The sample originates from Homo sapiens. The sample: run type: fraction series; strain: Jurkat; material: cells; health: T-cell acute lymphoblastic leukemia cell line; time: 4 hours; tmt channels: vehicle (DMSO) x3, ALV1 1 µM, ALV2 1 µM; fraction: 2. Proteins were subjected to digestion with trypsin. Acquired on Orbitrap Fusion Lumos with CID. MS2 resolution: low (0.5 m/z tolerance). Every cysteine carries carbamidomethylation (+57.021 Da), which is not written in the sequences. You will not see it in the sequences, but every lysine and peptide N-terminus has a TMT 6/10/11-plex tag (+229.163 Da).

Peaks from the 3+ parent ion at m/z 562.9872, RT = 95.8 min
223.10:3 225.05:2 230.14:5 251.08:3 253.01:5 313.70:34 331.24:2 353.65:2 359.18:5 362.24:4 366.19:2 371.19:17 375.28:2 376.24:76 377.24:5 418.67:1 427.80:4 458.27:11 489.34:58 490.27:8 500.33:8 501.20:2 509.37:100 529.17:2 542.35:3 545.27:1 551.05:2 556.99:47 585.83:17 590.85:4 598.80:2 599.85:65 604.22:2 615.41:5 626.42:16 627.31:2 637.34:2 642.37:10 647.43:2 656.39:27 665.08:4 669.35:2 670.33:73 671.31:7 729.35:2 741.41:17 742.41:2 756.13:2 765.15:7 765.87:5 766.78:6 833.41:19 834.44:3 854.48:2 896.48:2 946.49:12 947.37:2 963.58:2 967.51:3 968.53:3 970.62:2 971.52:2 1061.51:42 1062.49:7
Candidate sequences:
#1 EVPDYLDHIK | very strong
Elemental formula: C72[13C]8H125N15[15N]2O22
Residues whose order the peaks leave open: P3-D4
Fragment ions:
313.70 → y3^2+
371.19 → y4^2+
376.24 → y1
377.24 → y1 isotope
427.80 → y5^2+
458.27 → b2
489.34 → y2
490.27 → y2 isotope
500.33 → y6-H2O^2+
509.37 → y6^2+
556.99 → precursor-H2O^3+
590.85 → b8-H2O^2+
599.85 → b8^2+
615.41 → y8^2+
626.42 → y3
627.31 → y3 isotope
642.37 → a4
647.43 → b9-H2O^2+
665.08 → y9^2+
670.33 → b4
671.31 → b4 isotope
741.41 → y4
742.41 → y4 isotope
833.41 → b5
834.44 → b5 isotope
854.48 → y5
946.49 → b6
947.37 → b6 isotope
1061.51 → b7
1062.49 → b7 isotope